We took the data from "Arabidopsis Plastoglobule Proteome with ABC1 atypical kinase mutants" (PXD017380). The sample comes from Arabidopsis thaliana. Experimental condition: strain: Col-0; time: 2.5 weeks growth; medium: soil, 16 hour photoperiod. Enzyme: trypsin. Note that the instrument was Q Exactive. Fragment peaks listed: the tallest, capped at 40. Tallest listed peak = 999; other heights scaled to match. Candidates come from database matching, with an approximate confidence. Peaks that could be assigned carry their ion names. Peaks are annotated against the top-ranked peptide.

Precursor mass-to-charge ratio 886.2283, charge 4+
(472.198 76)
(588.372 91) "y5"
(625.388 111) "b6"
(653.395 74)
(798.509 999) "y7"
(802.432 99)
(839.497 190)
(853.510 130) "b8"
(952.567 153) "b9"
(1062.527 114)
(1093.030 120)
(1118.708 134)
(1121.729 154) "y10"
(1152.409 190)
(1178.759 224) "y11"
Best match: ISPTILLDVPEASSM[Oxidation]M[Oxidation]QEEIFGPLLPIITVQK
Chance of being right: 0.60
Lower-ranked matches: other (0.40)
Measured neutral mass: 3540.884 Da